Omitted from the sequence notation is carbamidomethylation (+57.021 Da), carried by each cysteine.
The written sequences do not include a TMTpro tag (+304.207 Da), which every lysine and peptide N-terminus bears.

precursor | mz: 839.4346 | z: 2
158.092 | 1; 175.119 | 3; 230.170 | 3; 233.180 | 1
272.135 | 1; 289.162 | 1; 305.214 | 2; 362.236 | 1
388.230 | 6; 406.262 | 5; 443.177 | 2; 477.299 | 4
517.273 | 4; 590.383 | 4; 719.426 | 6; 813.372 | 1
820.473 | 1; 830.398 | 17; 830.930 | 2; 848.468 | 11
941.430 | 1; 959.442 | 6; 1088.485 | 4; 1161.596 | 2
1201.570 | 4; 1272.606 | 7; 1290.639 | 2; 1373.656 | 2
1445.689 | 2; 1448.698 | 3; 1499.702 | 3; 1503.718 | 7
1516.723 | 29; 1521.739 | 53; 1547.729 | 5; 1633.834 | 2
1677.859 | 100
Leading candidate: TALEEPSEEVGGR (secure)
Explained intensity: 63%
Bonds covered: 9 of 12
Species: Python bivittatus
Neutral mass: 1676.855 Da
Fragment annotation:
158.092 | 1 [y1-17]; 175.119 | 3 [y1]; 230.170 | 3 [?]; 233.180 | 1 [?]
272.135 | 1 [y3-17]; 289.162 | 1 [y3]; 305.214 | 2 [intact tag]; 362.236 | 1 [?]
388.230 | 6 [y4]; 406.262 | 5 [b1]; 443.177 | 2 [internal EEPS]; 477.299 | 4 [b2]
517.273 | 4 [y5]; 590.383 | 4 [b3]; 719.426 | 6 [b4]; 813.372 | 1 [y8-17]
820.473 | 1 [a5]; 830.398 | 17 [y8]; 830.930 | 2 [?]; 848.468 | 11 [b5]
941.430 | 1 [y9-18]; 959.442 | 6 [y9]; 1088.485 | 4 [y10]; 1161.596 | 2 [b8]
1201.570 | 4 [y11]; 1272.606 | 7 [y12]; 1290.639 | 2 [b9]; 1373.656 | 2 [?]
1445.689 | 2 [?]; 1448.698 | 3 [?]; 1499.702 | 3 [?]; 1503.718 | 7 [?]
1516.723 | 29 [?]; 1521.739 | 53 [?]; 1547.729 | 5 [?]; 1633.834 | 2 [?]
1677.859 | 100 [prec]

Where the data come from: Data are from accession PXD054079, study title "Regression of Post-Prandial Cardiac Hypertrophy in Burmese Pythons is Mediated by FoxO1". Biological source: Python bivittatus. Experimental condition: material: heart ventricle tissue; mixed: pooled feeding timepoints (TMT multiplex). The protease here was trypsin. Measurements were performed with Q Exactive HF-X as the instrument. Note that fragments of known charge are reported as if singly charged.